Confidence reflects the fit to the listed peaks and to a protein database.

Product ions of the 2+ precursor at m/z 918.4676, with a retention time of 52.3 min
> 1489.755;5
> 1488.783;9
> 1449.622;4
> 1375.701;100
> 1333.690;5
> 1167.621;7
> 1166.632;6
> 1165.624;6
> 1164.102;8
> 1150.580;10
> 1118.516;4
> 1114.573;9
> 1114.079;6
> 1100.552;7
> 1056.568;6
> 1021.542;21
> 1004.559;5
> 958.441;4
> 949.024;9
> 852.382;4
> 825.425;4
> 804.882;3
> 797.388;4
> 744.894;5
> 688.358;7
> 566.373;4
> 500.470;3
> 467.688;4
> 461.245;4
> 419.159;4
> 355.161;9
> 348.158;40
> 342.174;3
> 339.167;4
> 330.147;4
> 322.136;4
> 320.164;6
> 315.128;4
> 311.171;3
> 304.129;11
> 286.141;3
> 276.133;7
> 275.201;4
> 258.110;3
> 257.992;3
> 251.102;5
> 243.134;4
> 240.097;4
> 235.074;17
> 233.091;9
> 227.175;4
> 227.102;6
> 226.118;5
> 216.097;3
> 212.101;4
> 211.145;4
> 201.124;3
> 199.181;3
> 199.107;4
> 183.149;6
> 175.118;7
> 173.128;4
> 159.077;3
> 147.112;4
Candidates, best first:
1. M[Oxidation]SIIPQEPVLFTGTMR: fairly confident
Modified residues: oxidation on M1 | Error: -6.2 ppm | Share of listed intensity explained: 62% | Cleavages seen: 7 of 15 | Protein match: ATP-binding cassette sub-family C member 4 (ABCC4, O15439) | Position in protein: 1117-1132 | Precursor neutral mass: 1834.921 Da
Identified fragments:
ion	m/z
int(TG)	159.077
int(SI-CO)	173.128
y1	175.118
int(IP-CO)	183.149
int(EP-CO)	199.107
int(II-CO)	199.181
int(SI)	201.124
int(IP)	211.145
int(PQ)	226.118
int(EP)	227.102
int(II)	227.175
b2	235.074
int(QE-H2O)	240.097
int(QE)	258.110
a3	320.164
b3-H2O	330.147
b3	348.158
int(PQE)	355.161
b4	461.245
y12(2+)	688.358
y13(2+)	744.894
b7-H2O	797.388
y7	825.425
y9	1021.542
y10	1150.580
y12	1375.701
y13	1488.783

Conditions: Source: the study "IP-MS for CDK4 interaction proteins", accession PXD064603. In terms of species, the sample is from Homo sapiens. Sample conditions: strain: HEK-293T; material: cells; genotype: Flag empty vector; treatment: anti-Flag immunoprecipitation; time: 48 h after transfection; extract: Flag M2-agarose pull-down, SDS-PAGE. enzyme=trypsin. The measurements used Orbitrap Fusion Lumos as the mass spectrometer and HCD for fragmentation.